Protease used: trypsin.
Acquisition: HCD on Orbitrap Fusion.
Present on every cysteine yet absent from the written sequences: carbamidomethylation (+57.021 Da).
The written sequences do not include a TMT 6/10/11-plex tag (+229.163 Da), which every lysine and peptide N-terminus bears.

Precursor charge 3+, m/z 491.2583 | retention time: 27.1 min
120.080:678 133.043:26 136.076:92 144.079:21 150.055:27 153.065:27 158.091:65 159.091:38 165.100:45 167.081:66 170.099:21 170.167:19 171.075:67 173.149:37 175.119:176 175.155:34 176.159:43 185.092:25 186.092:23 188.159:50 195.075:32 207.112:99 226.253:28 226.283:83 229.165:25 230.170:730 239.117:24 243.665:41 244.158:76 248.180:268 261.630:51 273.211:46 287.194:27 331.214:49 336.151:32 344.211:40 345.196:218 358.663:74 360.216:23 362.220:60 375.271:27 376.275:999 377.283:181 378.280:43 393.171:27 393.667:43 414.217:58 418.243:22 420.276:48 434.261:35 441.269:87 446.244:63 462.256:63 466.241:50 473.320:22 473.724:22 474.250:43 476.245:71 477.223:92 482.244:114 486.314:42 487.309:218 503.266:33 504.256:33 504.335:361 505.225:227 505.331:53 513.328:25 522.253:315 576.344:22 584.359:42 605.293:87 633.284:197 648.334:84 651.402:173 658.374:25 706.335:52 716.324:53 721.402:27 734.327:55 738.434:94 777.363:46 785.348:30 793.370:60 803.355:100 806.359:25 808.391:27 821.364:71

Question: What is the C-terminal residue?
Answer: The residue is lysine (K).

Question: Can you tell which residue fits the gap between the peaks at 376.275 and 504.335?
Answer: The gap comes to 128.060. The residue that fits is glutamine (Q), residue mass 128.059.

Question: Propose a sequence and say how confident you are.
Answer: DCQTSFQK
Probability: 99%

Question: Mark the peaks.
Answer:
  120.08 F immonium
  133.04 C(cam) immonium
  230.17 cleaved tag
  244.16 y2-NH3^2
  345.20 b1
  376.28 y1
  487.31 y2-NH3
  504.34 y2
  505.23 b2
  605.29 a3
  633.28 b3
  651.40 y3
  706.34 a4
  716.32 b4-H2O
  721.40 y4-NH3
  734.33 b4
  738.43 y4
  793.37 a5
  803.36 b5-H2O
  821.36 b5

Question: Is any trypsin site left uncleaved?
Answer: None.

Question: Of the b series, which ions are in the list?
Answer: b1, b2, b3, b4 and b5.

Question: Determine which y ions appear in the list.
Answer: y1, y2, y3 and y4.

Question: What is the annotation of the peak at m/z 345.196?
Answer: m/z: 345.196 | Ion: b1 | Description: the first residue (D), charge 1+